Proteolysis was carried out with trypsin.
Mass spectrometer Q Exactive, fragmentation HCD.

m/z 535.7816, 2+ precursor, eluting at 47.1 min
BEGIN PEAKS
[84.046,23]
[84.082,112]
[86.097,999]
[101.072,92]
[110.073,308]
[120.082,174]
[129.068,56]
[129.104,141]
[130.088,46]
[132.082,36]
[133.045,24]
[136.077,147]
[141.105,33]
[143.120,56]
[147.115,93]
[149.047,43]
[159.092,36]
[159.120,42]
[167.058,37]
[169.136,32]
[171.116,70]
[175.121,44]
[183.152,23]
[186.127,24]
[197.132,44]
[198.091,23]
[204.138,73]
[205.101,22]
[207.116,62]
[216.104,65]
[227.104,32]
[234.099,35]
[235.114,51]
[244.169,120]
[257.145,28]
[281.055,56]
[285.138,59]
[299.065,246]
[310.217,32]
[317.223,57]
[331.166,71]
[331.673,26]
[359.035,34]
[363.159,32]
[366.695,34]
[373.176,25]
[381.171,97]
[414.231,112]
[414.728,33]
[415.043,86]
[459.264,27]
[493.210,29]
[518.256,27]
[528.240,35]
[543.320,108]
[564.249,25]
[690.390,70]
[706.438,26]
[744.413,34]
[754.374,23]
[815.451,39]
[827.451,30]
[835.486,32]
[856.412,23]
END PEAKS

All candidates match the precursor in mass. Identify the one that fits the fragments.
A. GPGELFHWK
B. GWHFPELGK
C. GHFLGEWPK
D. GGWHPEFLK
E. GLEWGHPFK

GWHFPELGK, choice B.

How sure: 99%
Ions assigned:
imm(E-H2O)	84.05
imm(K-NH3)	84.08
imm(L/I)	86.10
imm(H)	110.07
imm(F)	120.08
y1-H2O+	129.10
y1-NH3+	130.09
internal LG-CO	143.12
y1+	147.12
imm(W)	159.09
internal LG	171.12
y2-H2O+	186.13
y2+	204.14
internal PE	227.10
internal HF-CO	257.15
internal HF	285.14
y3+	317.22
b3-H2O+	363.16
b3+	381.17
y7++	414.23
b4+	528.24
y5+	543.32
y6+	690.39
y7+	827.45